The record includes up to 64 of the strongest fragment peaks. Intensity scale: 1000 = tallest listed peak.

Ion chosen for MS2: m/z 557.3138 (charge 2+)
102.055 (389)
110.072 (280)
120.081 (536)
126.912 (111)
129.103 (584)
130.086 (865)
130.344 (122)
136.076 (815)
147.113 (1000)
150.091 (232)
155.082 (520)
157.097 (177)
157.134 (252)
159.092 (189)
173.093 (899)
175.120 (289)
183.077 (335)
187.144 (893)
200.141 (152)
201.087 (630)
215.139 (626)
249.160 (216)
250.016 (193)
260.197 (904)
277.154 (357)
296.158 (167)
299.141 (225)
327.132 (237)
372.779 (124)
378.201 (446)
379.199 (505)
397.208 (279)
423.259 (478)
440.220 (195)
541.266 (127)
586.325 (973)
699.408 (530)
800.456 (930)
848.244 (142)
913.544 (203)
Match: EALTLYYLK
Confidence: near certain
Alternative assignments: none found
Mods: none
Chemical formula: C54H84N10O15
Error: +1.2 ppm
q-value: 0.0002
From protein: ECF RNA polymerase sigma factor SigM (sigM, O07582)
Position in protein: 115-123
Protein's organism: Bacillus subtilis
Observed mass: 1112.613 Da
Residues whose order the peaks leave open: E1-A2
Fragment ions: 102.06 -> a1, 129.10 -> y1-H2O, 130.09 -> y1-NH3, 136.08 -> Imm-Y, 147.11 -> y1, 173.09 -> a2, 183.08 -> b2-H2O, 187.14 -> int(LT-CO), 201.09 -> b2, 215.14 -> int(LT), 249.16 -> int(LY-CO), 260.20 -> y2, 277.15 -> int(LY), 296.16 -> b3-H2O, 299.14 -> int(YY-CO), 327.13 -> int(YY), 378.20 -> int(TLY), 397.21 -> b4-H2O, 423.26 -> y3, 440.22 -> int(LYY), 541.27 -> int(TLYY), 586.33 -> y4, 699.41 -> y5, 800.46 -> y6, 913.54 -> y7

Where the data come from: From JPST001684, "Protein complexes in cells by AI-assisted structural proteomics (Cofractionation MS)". The specimen is from Bacillus subtilis subsp. subtilis str. 168. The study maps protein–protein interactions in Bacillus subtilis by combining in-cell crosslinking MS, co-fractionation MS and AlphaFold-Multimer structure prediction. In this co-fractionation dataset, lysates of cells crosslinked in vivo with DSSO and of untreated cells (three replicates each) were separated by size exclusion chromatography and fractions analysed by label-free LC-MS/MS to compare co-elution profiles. Conditions of this sample: strain: 168. Protein cleavage by trypsin. MS used: Q Exactive.